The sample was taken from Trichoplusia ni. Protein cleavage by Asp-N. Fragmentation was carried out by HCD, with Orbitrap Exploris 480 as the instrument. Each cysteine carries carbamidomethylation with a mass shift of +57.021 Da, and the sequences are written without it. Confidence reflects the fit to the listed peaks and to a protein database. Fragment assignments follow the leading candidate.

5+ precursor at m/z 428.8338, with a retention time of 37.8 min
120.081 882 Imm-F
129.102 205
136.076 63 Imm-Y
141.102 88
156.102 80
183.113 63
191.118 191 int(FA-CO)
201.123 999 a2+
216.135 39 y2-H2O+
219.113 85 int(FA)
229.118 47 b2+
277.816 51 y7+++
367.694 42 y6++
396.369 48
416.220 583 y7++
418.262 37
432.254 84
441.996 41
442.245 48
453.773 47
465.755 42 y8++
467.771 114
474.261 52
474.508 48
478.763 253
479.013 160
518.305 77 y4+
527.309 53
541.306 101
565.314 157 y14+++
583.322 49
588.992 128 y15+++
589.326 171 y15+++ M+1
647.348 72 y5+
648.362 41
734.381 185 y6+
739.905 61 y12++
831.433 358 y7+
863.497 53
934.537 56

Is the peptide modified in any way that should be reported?
No, none.

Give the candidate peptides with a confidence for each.
DIFASKKEKYVPSEQRKS
Confidence in the match: confident

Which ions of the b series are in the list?
b2.

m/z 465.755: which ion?
m/z 465.755 = y8++; the last 8 residues (VPSEQRKS), charge 2+.